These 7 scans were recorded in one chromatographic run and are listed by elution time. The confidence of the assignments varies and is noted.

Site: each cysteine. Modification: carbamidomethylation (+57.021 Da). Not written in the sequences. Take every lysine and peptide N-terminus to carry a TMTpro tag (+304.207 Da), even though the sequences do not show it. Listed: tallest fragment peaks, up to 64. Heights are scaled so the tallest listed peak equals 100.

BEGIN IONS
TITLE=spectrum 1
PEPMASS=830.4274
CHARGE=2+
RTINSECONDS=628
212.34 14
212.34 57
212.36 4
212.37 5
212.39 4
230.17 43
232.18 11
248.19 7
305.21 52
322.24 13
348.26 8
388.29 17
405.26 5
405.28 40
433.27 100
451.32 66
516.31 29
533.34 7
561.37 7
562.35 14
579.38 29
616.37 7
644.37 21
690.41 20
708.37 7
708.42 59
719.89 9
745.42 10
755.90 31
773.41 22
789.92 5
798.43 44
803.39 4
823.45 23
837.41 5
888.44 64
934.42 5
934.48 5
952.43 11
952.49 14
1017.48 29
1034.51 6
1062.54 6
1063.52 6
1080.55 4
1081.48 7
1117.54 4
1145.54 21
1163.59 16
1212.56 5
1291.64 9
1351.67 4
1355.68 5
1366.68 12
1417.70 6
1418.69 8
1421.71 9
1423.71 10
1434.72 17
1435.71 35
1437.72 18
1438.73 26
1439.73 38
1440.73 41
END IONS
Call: QM[+15.9949]QEDEQK
Confidence in the match: very high
Lower-ranked matches: -
Mass error: -1.7 ppm | Protein: Paralemmin-1 (Palm, Q920Q0)
Ions assigned:
433.27,b1
451.32,y1
888.44,b5-CH4SO
708.42,y3
305.21,cleaved tag
798.43,precursor-CH4SO 2+
405.28,a1
516.31,b2-CH4SO
579.38,y2
1017.48,b6-CH4SO
823.45,y4
773.41,b4-CH4SO
1145.54,b7-CH4SO
644.37,b3-CH4SO
690.41,y3-H2O
1163.59,y7-CH4SO
562.35,y2-NH3
952.49,y5
952.43,b5
1081.48,b6
561.37,y2-H2O
708.37,b3
1062.54,y6-H2O
1063.52,y6-NH3
934.48,y5-H2O
837.41,b4
934.42,b5-H2O
1080.55,y6

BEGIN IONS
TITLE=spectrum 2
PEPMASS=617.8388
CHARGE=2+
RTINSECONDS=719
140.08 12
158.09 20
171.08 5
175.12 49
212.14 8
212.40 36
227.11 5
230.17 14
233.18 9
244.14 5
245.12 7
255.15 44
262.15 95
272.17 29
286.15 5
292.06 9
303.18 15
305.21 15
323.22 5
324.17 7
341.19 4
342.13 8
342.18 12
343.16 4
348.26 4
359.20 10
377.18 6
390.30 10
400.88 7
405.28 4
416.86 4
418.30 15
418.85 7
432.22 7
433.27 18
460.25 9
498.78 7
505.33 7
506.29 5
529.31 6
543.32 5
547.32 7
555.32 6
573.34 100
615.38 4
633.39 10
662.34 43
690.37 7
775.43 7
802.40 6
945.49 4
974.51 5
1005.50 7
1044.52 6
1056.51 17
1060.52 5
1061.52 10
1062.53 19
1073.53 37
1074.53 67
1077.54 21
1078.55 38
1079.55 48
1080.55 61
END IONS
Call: QNDLTSPR
Confidence in the match: very high
Lower-ranked matches: -
Mass error: -0.6 ppm
Ions assigned:
573.34,y5
175.12,y1
255.15,y2-NH3
662.34,b3
272.17,y2
158.09,y1-NH3
433.27,b1
305.21,cleaved tag
342.18,y3-NH3
359.20,y3
460.25,y4
775.43,b4
547.32,b2
802.40,y7
555.32,y5-H2O
529.31,b2-H2O
405.28,a1
341.19,y3-H2O
343.16,int NDL
945.49,b6-H2O

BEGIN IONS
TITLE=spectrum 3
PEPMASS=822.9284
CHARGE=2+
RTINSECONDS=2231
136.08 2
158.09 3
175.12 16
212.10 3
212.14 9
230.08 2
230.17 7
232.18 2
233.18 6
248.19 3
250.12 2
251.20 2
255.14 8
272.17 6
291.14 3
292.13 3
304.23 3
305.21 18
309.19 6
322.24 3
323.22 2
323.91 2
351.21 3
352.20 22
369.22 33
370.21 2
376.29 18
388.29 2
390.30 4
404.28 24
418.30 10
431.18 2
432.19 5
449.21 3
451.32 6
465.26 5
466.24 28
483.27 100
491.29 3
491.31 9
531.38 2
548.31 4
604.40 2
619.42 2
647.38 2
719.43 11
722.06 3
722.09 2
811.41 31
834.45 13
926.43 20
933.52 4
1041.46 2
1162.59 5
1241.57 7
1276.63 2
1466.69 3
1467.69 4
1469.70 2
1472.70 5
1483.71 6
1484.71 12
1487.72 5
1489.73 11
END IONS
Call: VSLDDVNDNPPR
Confidence in the match: very high
Lower-ranked matches: -
Mass error: -1.0 ppm | Protein: FAT atypical cadherin 1 (Fat1, A0A8I6AQL3)
Ions assigned:
483.27,y4
369.22,y3
811.41,y7
466.24,y4-NH3
404.28,b1
352.20,y3-NH3
926.43,y8
376.29,a1
305.21,cleaved tag
175.12,y1
834.45,b5
719.43,b4
491.31,b2
255.14,y2-NH3
1241.57,y11
272.17,y2
1162.59,b8
465.26,y4-H2O
933.52,b6
351.21,y3-H2O
158.09,y1-NH3
212.10,int NP
1041.46,y9
1276.63,b9
230.08,int ND
604.40,b3
431.18,int SLDD

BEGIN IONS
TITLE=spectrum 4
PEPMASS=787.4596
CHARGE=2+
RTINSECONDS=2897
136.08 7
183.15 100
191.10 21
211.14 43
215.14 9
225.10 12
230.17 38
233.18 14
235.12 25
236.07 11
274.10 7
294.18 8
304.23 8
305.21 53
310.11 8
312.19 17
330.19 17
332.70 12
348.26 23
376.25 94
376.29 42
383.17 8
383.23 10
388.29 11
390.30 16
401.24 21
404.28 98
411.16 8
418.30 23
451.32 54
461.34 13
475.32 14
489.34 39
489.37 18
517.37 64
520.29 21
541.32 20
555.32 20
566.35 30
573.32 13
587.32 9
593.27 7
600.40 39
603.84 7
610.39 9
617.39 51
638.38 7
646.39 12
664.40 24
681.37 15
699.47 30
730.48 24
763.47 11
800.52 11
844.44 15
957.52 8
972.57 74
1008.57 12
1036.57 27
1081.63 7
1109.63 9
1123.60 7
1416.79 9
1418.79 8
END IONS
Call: AIQLYDDK
Confidence in the match: very high
Lower-ranked matches: -
Mass error: +2.4 ppm | Protein: ubiquitinyl hydrolase 1 (Otulin, B0BMY6)
Ions assigned:
376.25,b1
451.32,y1
305.21,cleaved tag
617.39,b3
489.34,b2
566.35,y2
730.48,b4
348.26,a1
681.37,y3
844.44,y4
461.34,a2
1008.57,b6
957.52,y5
1123.60,b7
136.08,Y immonium

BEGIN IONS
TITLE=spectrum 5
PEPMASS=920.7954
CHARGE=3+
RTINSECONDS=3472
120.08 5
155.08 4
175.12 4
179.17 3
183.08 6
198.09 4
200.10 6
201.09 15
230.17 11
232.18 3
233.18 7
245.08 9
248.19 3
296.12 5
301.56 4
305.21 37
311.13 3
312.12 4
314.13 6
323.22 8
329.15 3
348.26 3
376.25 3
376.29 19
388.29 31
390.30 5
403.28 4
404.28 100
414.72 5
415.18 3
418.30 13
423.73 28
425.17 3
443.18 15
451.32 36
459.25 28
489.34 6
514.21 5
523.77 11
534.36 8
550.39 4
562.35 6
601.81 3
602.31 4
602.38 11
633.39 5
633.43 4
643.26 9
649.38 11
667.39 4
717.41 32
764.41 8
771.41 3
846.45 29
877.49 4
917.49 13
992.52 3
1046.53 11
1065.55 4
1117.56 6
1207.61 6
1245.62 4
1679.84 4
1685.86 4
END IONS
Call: VPTDEAEAQM[+15.9949]LGSADLDDMK
Confidence in the match: low
Lower-ranked matches: VPTDEAEAQMLGSADLDDM[+15.9949]K - very low
Same sequence; the site is what is uncertain.
Protein: Anion exchange protein 3 (Slc4a3, P23348)
Ions assigned, assuming the first:
404.28,b1
305.21,cleaved tag
451.32,y1
717.41,b4
846.45,b5
376.29,a1
443.18,int PTDE
917.49,b6
602.38,b3
1046.53,b7
643.26,int PTDEAE
1117.56,b8
314.13,int PTD
514.21,int PTDEA
296.12,int PTD-H2O
1245.62,b9
415.18,int ADLD
329.15,int EAQ
311.13,int EAQ-H2O

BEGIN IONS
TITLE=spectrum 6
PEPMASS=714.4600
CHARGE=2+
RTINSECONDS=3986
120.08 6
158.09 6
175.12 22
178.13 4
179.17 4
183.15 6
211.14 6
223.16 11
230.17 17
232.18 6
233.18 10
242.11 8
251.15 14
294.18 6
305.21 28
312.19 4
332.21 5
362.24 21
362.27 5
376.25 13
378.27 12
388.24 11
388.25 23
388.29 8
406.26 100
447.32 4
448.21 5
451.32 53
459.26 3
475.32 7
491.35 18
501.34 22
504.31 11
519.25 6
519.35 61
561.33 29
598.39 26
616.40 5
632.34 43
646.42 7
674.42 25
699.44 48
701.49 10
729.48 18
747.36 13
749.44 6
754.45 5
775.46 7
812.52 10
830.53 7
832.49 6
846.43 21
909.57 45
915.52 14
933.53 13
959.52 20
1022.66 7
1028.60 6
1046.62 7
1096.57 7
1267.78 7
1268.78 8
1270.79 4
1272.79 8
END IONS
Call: TLPITFK
Confidence in the match: moderate
Lower-ranked matches: TIPLTFK - very low
Leucine and isoleucine cannot be told apart here.
Ions assigned, assuming the first:
406.26,b1
519.35,b2
451.32,y1
699.44,y3
909.57,y5
305.21,cleaved tag
598.39,y2
501.34,b2-H2O
491.35,a2
729.48,b4
378.27,a1
812.52,y4
701.49,a4
830.53,b5
1022.66,y6
294.18,int PIT-H2O
183.15,int LP-CO
120.08,F immonium
211.14,int LP
616.40,b3
312.19,int PIT
459.26,int PITF

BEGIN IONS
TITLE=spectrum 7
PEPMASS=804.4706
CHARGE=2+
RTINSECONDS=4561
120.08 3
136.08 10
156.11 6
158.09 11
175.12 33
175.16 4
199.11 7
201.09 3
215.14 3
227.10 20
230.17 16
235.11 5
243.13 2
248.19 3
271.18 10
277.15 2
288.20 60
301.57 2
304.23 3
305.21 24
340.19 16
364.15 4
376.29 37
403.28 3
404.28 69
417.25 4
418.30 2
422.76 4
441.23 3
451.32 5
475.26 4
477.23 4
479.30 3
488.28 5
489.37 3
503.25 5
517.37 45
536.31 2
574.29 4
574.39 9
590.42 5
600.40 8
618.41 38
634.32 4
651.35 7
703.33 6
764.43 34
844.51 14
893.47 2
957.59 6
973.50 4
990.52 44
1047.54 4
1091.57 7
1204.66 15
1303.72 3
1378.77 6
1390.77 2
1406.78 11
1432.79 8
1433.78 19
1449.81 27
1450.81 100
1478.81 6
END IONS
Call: VLTPELYAELR
Confidence in the match: very high
Lower-ranked matches: -
Mass error: +0.7 ppm | Protein: Creatine kinase B-type (Ckb, P07335)
Ions assigned:
404.28,b1
288.20,y2
517.37,b2
990.52,y8
618.41,b3
376.29,a1
764.43,y6
175.12,y1
305.21,cleaved tag
227.10,int PE
340.19,int PEL
1204.66,y10
844.51,b5
158.09,y1-NH3
136.08,Y immonium
271.18,y2-NH3
600.40,b3-H2O
1091.57,y9
651.35,y5
199.11,int TP
703.33,int PELYAE
957.59,b6
503.25,int PELY
590.42,a3
488.28,y4
235.11,int YA
574.29,int PELYA
973.50,y8-NH3
364.15,int YAE
477.23,int ELYA
634.32,y5-NH3
417.25,y3
489.37,a2
441.23,int LTPE
215.14,int LT
201.09,int AE
243.13,int EL
893.47,y7
277.15,int LY

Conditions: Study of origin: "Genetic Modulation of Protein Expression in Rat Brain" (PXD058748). Sample from Rattus norvegicus. Sample details: material: whole brain. The digestion used trypsin. Mass spectrometer Orbitrap Fusion, fragmentation HCD.